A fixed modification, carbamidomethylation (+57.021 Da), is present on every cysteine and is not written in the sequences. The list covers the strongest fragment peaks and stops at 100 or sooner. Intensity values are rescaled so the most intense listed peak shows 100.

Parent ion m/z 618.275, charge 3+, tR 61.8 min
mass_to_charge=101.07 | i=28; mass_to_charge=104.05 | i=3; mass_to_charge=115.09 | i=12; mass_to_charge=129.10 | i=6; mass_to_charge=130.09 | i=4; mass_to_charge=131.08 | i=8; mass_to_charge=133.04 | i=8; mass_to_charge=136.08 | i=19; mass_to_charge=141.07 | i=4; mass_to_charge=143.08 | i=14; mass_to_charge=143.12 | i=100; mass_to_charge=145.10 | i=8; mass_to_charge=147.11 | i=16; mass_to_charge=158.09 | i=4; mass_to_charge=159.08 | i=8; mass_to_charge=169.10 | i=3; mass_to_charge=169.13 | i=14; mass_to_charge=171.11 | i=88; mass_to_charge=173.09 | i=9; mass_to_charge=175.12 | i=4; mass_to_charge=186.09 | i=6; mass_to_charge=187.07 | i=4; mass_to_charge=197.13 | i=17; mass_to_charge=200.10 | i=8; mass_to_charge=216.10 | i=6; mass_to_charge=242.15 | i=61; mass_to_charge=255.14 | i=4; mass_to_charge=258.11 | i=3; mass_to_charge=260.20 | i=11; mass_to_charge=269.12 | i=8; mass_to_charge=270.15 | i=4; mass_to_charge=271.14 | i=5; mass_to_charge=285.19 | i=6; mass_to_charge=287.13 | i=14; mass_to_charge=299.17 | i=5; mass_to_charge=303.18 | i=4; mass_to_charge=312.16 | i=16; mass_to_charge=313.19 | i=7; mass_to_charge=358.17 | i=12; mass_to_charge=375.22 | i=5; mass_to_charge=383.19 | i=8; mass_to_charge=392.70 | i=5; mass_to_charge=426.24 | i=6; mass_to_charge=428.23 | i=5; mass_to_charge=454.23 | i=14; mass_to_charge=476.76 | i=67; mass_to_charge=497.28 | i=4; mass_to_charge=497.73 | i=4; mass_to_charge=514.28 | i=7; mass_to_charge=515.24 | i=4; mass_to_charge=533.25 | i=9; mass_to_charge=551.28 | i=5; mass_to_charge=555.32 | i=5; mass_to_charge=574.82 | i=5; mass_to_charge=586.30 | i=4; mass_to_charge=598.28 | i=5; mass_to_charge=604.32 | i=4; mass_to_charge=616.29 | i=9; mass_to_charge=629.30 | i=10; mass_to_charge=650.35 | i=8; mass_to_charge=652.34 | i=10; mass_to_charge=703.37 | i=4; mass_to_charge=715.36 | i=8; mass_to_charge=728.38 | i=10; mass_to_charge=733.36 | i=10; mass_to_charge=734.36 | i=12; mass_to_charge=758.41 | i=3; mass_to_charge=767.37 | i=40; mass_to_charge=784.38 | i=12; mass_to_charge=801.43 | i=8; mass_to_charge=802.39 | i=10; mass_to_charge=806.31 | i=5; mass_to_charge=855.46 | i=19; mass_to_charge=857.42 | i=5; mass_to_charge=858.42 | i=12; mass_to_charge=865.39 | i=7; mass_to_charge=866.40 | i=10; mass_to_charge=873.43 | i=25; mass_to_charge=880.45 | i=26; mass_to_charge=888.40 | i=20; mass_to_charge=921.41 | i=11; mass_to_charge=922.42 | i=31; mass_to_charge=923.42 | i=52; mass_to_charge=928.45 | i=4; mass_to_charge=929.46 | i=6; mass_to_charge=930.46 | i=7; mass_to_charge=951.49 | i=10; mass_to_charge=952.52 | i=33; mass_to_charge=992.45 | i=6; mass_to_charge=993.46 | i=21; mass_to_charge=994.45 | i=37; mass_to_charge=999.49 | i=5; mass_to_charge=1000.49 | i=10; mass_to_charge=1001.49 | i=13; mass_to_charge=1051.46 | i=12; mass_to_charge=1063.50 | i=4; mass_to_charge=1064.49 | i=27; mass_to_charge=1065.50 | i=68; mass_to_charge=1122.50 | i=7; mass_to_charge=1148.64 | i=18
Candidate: ASQINGCAYCVDMHVK
Confidence: probable
Mods: only the fixed ones; Elemental formula: C76H121N23O25S3; Calculated mass: 1851.8066 Da; Share of listed intensity explained: 14%; Backbone bonds with an ion: 9 of 15; Measured neutral mass: 1851.803 Da; Order not shown by the fragments: A1-S2, I4-C7, M13-V15
Fragment annotation:
101.07: Q immonium
104.05: M immonium
129.10: y1-H2O
130.09: y1-NH3
131.08: a2
133.04: C(cam) immonium
136.08: Y immonium
141.07: b2-H2O
147.11: y1
159.08: b2
269.12: b3-H2O
287.13: b3
383.19: b4-NH3
514.28: y4
629.30: y5
728.38: y6
888.40: y7
1051.46: y8
1122.50: y9
Probably co-isolated: AVAAGMNPM(+15.99)DLK (2+), giving b2 171.11, b3 242.15, y2 260.20, b4 313.19, y3 375.22, y6 733.36, y8 921.41, y9 992.45

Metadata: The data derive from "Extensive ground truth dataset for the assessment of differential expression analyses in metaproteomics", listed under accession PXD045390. Protease used: trypsin. Spectra from Orbitrap Exploris 480, fragmentation method HCD.